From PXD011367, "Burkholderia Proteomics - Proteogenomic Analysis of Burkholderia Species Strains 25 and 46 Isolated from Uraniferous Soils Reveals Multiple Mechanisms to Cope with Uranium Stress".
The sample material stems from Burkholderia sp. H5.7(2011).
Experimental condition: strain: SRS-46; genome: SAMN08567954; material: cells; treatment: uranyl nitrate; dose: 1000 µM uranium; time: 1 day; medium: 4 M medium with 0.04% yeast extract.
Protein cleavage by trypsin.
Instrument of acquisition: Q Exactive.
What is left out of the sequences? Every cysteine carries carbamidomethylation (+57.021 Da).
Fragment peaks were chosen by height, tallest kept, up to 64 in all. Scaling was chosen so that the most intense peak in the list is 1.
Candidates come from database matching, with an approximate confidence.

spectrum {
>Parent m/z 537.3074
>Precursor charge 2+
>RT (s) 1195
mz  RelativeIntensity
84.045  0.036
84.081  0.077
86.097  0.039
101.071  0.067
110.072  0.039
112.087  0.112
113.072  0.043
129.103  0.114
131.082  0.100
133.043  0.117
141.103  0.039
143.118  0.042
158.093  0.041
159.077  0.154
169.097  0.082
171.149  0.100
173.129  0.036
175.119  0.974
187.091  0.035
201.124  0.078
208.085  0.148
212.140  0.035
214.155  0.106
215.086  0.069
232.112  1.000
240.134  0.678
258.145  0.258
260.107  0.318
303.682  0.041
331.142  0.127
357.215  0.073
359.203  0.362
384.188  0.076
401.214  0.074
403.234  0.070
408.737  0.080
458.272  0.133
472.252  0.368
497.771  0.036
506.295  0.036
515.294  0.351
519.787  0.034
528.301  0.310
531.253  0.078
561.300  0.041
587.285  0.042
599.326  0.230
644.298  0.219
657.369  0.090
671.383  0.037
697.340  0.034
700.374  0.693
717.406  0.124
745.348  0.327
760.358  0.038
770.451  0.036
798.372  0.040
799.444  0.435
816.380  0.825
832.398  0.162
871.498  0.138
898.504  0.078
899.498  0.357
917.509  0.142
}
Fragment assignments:
| m/z | ion |
|---|---|
| 84.045 | imm(E-H2O) |
| 112.087 | imm(R-NH3) |
| 131.082 | a2 |
| 158.093 | y1-NH3 |
| 159.077 | b2 |
| 173.129 | internal-TV-CO |
| 175.119 | y1 |
| 201.124 | internal-TV |
| 240.134 | b3-H2O |
| 258.145 | b3 |
| 357.215 | b4 |
| 359.203 | y6++ |
| 403.234 | y3 |
| 408.737 | y7++ |
| 458.272 | y8++ |
| 528.301 | p-H2O++ |
| 599.326 | y5-NH3 |
| 671.383 | b7 |
| 700.374 | y6-NH3 |
| 717.406 | y6 |
| 770.451 | b8 |
| 799.444 | y7-NH3 |
| 871.498 | a9 |
| 898.504 | y8-NH3 |
| 899.498 | b9 |
Potential peptides: {"GTVVTGRVER": 0.99}
Modifications: none
Molecular formula: C44H80N16O15
Calculated monoisotopic mass: 1072.5989 Da
Mass error: +1.2 ppm
Backbone bonds with an ion: 6 of 9
Observed mass: 1072.600 Da
Stretches of unproven order: G1-T2, T5-R7